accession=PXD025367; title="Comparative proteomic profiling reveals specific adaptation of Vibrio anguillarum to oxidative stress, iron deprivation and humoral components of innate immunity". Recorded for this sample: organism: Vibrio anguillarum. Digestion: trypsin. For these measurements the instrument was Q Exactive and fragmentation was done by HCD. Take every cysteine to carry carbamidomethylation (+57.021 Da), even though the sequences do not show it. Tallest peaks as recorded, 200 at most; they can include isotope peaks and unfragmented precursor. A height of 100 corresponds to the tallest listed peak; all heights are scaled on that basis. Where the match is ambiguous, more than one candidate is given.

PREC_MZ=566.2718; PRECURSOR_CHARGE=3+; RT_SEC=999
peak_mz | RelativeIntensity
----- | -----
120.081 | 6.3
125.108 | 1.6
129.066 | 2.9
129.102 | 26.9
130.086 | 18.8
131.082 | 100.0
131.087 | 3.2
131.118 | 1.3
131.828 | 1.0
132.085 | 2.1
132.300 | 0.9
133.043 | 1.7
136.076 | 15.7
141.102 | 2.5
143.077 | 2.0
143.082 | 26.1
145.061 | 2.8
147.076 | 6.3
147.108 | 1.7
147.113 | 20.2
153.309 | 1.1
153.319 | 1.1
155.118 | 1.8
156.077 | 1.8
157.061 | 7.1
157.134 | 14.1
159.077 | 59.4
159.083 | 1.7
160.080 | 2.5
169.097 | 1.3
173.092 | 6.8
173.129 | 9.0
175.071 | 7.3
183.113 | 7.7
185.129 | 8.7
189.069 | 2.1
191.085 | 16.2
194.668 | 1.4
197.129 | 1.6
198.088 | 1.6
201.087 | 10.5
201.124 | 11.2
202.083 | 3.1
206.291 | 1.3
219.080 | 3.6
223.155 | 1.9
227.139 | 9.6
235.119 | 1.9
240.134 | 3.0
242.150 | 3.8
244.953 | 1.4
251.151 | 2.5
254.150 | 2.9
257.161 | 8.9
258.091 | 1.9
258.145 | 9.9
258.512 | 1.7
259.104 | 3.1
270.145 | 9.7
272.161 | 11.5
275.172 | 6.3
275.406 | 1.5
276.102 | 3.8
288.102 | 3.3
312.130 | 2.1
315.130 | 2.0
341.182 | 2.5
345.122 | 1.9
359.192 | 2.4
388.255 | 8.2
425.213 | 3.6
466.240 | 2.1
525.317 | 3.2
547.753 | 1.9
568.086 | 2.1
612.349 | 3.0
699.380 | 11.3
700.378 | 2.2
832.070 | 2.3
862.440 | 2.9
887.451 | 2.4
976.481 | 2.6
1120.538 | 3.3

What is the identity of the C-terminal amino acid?
The residue is lysine (K).

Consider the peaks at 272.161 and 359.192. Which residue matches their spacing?
Spacing 87.031 -> serine (S), residue mass 87.032.

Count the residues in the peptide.
Length: 16 residues.

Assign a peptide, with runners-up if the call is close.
{"SALSSMGSNYSSHLQK": "firm, 99%"}

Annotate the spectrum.
mz,ion
131.08,a2
159.08,b2
129.10,y1-H2O
147.11,y1
130.09,y1-NH3
191.09,internal SM-CO
136.08,imm(Y)
157.13,internal AL-CO
272.16,b3
699.38,y6
201.12,internal LS
258.15,y2-NH3
173.13,internal LS-CO
257.16,y2-H2O
185.13,internal AL
388.26,y3
183.11,internal LS-H2O
175.07,internal SS
157.06,internal SS-H2O
275.17,y2
147.08,internal SS-CO
242.15,internal LQ
276.10,internal SMG
219.08,internal SM
425.21,internal SSHL
1120.54,y10
525.32,y4
259.10,internal GSN
202.08,internal SN
612.35,y5
254.15,b3-H2O
862.44,y7
145.06,internal GS
976.48,y8
341.18,b4-H2O
251.15,internal HL
160.08,b2 13C
359.19,b4
700.38,y6 13C
312.13,internal SSH
466.24,internal SHLQ
189.07,internal MG
223.16,internal HL-CO
258.09,internal SMG-H2O

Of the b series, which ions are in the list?
b2, b3 and b4.